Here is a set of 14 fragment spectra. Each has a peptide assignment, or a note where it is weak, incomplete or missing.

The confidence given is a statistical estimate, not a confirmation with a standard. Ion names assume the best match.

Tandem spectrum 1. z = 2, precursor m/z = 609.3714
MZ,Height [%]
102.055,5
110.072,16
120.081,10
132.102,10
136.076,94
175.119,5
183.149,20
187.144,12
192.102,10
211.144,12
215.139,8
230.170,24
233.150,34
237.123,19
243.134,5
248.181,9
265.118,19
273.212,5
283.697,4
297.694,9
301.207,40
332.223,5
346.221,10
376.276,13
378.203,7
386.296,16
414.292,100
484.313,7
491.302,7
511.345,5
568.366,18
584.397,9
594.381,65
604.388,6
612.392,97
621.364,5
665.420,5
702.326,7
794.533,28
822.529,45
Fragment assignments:
414.292,b2
612.392,b4
136.076,Imm-Y
594.381,b4-H2O
822.529,b6
301.207,b1
233.150,y2
794.533,a6
230.170,cleaved tag
183.149,IP-CO internal
237.123,YT-CO internal
265.118,YT internal
386.296,a2
211.144,IP internal
132.102,y1
584.397,a4
215.139,y2-H2O
378.203,y3-H2O
273.212,a1
511.345,b3
Hits:
* (tmt)-AIPTPIYTI, 0.95
Precursor error: +1.0 ppm | Order taken from the database: P5-I6

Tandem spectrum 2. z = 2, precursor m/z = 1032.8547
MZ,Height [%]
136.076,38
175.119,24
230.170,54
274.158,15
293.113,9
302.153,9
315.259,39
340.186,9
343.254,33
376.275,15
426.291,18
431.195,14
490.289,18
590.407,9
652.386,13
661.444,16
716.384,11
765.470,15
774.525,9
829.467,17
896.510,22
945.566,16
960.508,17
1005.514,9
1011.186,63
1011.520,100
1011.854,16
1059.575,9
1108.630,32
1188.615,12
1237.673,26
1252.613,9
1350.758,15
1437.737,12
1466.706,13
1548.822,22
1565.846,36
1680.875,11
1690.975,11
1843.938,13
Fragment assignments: none made
Hits: not identified

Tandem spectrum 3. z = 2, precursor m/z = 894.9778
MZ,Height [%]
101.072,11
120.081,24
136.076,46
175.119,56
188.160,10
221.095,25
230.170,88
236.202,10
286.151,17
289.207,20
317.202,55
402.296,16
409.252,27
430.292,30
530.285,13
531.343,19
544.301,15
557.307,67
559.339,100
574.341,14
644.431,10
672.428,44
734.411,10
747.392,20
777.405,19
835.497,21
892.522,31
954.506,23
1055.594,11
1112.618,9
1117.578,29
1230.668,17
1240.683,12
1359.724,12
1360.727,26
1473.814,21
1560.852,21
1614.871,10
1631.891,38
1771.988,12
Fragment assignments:
559.339,b3
230.170,cleaved tag
175.119,y1
317.202,b1
136.076,Imm-Y
430.292,b2
120.081,Imm-F
289.207,a1
531.343,a3
286.151,y2-NH3
402.296,a2
101.072,Imm-Q
Hits:
* (tmt)-SLEIYGYGQFVQR, 0.35

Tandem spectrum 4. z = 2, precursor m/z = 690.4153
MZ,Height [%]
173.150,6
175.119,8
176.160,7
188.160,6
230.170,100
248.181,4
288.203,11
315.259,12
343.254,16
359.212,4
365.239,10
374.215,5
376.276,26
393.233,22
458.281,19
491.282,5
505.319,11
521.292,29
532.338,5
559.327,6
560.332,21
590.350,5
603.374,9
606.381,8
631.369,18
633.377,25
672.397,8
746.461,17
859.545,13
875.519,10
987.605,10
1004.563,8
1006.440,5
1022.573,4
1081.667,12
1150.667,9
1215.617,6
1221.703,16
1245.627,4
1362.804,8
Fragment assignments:
230.170,cleaved tag
521.292,b2
376.276,y1
633.377,y3
393.233,b1
746.461,y4
859.545,y5
505.319,y2
365.239,a1
875.519,b5
987.605,y6
606.381,a3
1004.563,b6
Hits:
* (tmt)-YQLIQEK(tmt), 0.90
Precursor error: -4.7 ppm | Order taken from the database: none

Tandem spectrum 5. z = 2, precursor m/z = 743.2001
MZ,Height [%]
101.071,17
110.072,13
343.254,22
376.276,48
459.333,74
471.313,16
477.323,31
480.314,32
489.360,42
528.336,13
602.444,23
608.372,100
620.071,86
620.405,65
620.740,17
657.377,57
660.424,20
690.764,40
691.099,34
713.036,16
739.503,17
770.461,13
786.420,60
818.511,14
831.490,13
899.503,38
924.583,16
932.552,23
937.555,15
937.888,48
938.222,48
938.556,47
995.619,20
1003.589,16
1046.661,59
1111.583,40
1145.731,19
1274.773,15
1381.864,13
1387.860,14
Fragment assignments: none made
Hits: no peptide assigned

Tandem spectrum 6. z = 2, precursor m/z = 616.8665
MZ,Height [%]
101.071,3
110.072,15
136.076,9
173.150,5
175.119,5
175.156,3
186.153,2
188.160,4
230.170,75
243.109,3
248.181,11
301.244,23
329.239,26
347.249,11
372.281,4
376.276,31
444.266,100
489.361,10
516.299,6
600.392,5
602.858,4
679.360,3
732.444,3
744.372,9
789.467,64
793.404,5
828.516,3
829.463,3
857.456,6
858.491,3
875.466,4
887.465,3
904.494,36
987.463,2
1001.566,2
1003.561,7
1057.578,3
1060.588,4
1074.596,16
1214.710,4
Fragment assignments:
444.266,b2
230.170,cleaved tag
789.467,y5
904.494,y6
376.276,y1
329.239,b1
301.244,a1
489.361,y2
744.372,b5
857.456,b6
600.392,y3-NH3
887.465,y6-NH3
829.463,a6
101.071,Imm-Q
732.444,y4
Hits:
* (tmt)-VDGDQIK(tmt), 0.75

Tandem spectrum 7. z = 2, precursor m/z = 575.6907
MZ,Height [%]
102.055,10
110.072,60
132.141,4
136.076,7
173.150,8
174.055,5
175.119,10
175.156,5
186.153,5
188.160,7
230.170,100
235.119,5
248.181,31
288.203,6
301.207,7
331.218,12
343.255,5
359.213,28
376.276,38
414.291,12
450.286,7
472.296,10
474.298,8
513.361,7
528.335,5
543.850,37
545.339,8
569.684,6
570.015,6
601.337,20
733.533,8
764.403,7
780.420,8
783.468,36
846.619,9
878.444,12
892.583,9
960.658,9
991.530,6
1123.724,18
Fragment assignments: none made
Hits: no peptide assigned

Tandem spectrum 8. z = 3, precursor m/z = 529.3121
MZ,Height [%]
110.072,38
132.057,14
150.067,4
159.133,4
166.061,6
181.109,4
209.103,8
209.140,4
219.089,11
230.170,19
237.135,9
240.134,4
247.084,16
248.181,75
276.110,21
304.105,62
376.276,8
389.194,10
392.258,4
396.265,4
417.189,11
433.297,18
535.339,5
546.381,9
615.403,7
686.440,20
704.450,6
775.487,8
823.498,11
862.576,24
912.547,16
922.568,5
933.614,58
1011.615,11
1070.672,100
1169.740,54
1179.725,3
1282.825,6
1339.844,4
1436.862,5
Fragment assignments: none made
Hits: no peptide assigned

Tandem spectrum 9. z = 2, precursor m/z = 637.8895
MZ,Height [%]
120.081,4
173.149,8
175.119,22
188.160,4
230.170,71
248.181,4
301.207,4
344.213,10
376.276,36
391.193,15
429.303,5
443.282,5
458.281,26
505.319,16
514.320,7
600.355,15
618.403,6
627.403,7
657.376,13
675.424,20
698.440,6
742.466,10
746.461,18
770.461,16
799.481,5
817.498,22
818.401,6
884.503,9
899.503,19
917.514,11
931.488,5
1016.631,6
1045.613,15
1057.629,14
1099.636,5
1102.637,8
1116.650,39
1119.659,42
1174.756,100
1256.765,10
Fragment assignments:
230.170,cleaved tag
376.276,y1
899.503,b6
746.461,y4
770.461,b5
505.319,y2
657.376,b4
742.466,a5
618.403,y3
301.207,b1
Hits:
* (tmt)-AIDQLEK(tmt), 0.80

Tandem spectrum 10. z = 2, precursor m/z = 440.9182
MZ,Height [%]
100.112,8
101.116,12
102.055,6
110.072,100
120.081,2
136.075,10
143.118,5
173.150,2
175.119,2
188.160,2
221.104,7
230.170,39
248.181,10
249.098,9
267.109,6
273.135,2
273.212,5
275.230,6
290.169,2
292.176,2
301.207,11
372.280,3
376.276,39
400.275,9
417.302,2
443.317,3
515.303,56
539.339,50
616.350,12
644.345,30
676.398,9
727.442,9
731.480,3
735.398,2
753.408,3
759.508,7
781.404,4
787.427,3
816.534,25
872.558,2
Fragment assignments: none made
Hits: unknown

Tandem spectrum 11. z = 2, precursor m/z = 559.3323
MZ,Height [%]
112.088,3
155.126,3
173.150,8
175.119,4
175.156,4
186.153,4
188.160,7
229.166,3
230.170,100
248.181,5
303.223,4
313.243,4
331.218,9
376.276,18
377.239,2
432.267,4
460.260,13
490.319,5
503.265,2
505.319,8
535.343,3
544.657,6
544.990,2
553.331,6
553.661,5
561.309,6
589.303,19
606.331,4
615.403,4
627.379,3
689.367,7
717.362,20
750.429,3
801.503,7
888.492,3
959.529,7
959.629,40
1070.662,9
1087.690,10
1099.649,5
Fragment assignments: none made
Hits: no peptide assigned

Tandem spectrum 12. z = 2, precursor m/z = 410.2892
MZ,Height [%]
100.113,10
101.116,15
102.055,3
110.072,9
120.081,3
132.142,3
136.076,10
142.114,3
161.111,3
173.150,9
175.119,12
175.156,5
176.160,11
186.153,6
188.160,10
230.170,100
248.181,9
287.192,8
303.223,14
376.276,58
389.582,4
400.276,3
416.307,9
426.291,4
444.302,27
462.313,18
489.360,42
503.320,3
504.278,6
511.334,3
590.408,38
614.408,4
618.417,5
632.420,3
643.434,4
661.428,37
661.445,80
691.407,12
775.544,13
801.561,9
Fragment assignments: none made
Hits: unidentified

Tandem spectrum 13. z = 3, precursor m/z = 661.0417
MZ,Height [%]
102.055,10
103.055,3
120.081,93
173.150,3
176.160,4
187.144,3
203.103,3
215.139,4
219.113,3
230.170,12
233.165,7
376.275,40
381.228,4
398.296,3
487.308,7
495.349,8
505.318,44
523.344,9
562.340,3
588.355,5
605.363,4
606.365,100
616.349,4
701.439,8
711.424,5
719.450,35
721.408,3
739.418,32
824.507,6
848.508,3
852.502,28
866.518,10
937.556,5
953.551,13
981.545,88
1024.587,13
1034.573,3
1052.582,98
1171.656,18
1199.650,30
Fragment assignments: none made
Hits: no reliable match

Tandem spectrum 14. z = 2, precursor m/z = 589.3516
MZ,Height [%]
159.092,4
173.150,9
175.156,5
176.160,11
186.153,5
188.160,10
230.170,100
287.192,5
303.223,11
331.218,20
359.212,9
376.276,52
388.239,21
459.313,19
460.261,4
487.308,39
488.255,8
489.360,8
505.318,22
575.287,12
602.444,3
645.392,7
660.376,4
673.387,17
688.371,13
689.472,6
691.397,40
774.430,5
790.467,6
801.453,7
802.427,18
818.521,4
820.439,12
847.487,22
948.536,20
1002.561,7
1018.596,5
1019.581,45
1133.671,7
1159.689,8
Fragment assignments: none made
Hits: unidentified

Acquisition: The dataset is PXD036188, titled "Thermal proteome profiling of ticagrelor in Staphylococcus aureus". Source species: Staphylococcus aureus. Digestion enzyme: trypsin. Acquired on Q Exactive.